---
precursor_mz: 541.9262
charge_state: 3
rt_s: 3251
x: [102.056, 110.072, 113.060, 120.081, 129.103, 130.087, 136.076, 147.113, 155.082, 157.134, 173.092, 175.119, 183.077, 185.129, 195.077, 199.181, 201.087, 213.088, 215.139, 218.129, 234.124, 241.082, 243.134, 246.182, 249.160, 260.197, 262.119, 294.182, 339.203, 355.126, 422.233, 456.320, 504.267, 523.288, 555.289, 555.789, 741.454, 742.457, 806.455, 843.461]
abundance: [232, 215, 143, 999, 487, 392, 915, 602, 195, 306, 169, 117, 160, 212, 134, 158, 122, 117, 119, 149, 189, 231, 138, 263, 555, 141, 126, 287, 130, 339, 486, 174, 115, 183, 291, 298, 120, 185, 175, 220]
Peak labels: 102.056 [a1] | 120.081 [imm. F] | 129.103 [y1-H2O] | 130.087 [y1-NH3] | 147.113 [y1] | 241.082 [b2-H2O] | 246.182 [y2] | 355.126 [b3-H2O] | 422.233 [y6++] | 504.267 [y4] | 843.461 [y6]
Putative IDs:
#1 EENFFNPK[GG]EEVK: 90%
Chemical formula: C72H106N18O25 | Monoisotopic mass: 1622.7577 Da | Precursor mass error: -0.5 ppm | Explained intensity: 41% | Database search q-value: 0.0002

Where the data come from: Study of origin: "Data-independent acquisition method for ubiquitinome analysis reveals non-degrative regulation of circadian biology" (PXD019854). Material from Homo sapiens was analysed. Recorded for this sample: strain: U2OS; material: cells; treatment: MG132 (proteasome inhibitor); dose: 10 µM; time: 4 h; medium: DMEM with 10% fetal bovine serum; extract: diGly (K-ε-GG) antibody enrichment; fraction: pool P1. Protein digestion was performed with trypsin. The peptide ions were fragmented by HCD; the mass spectrometer was Q Exactive.